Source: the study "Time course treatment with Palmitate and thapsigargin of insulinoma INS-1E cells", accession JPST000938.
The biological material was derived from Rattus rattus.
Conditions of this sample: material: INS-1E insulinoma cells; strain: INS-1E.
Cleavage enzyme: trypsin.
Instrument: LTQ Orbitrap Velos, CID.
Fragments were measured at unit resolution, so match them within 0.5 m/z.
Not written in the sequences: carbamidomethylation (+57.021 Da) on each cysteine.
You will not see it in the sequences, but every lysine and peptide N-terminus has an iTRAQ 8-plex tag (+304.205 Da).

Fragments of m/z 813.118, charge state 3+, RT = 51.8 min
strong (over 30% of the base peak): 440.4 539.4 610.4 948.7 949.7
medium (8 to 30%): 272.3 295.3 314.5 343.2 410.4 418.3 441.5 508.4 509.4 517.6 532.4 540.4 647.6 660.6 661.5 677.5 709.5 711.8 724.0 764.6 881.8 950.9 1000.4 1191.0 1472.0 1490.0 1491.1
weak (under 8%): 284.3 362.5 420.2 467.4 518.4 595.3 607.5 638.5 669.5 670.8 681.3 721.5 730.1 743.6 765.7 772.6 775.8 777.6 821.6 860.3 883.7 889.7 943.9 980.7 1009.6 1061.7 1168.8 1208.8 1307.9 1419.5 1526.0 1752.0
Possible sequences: {"LVAADNQDTGSLPQLAVPAPR": "99%"}
Modified residues: only the fixed ones | Chemical formula: C99[13C]7H177N30[15N]O34 | Share of listed intensity explained: 56% | Bonds covered: 12 of 20 | Neutral mass: 2436.332 Da
Peaks accounted for: y2+ at 272.3, y3+ at 343.2, y7++ at 362.5, b1+ at 418.3, y4+ at 440.4, y4+ iso1 at 441.5, b2+ at 517.6, y5+ at 539.4, y5+ iso1 at 540.4, y6+ at 610.4, y14++ at 711.8, y15++ at 775.8, y9+ at 948.7, y9+ iso1 at 949.7, y10+ at 1061.7, b12-H2O+ at 1472.0, b12+ at 1490.0, b12+ iso1 at 1491.1